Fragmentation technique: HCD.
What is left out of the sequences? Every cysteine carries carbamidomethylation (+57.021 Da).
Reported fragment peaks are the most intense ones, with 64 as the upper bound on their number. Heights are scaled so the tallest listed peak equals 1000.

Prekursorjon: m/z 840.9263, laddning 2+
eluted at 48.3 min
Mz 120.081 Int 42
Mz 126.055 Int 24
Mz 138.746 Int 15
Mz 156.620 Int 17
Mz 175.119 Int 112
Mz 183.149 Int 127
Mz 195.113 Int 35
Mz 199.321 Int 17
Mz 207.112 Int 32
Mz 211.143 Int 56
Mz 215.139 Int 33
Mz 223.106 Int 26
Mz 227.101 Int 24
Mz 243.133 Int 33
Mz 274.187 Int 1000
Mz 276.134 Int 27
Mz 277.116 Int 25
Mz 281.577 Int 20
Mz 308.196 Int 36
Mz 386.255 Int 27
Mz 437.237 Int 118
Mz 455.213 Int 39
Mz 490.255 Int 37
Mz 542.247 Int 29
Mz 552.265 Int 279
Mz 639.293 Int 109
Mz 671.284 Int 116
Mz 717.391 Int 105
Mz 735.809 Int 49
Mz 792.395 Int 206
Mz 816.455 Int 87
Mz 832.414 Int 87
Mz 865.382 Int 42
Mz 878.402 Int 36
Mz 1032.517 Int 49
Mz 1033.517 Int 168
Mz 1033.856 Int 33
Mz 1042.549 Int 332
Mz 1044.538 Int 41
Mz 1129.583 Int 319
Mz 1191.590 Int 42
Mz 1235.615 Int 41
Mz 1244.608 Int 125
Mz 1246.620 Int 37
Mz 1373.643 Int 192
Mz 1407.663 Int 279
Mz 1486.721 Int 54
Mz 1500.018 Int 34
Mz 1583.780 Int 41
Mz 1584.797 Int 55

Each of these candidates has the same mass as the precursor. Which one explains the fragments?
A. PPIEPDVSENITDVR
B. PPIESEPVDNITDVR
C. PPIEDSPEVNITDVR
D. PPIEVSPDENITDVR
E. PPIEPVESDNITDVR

Choice C (PPIEDSPEVNITDVR). b and y ions that find a matching peak: 15 for A, 15 for B, 20 for C, 14 for D and 15 for E.

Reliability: 99%
Matched peaks: 175.119 = y1 | 274.187 = y2 | 490.255 = y4 | 717.391 = y6 | 816.455 = y7 | 1042.549 = y9 | 1129.583 = y10 | 1244.608 = y11 | 1373.643 = y12 | 1486.721 = y13 | 1583.780 = y14 | 792.395 = y14++ | 195.113 = b2 | 308.196 = b3 | 437.237 = b4 | 552.265 = b5 | 639.293 = b6 | 865.382 = b8 | 1191.590 = b11 | 1407.663 = b13 | 832.414 = p-NH3++ | 183.149 = int. PI-CO | 211.143 = int. PI | 215.139 = int. IT | 227.101 = int. PE | 243.133 = int. IE | 455.213 = int. PIED | 542.247 = int. PIEDS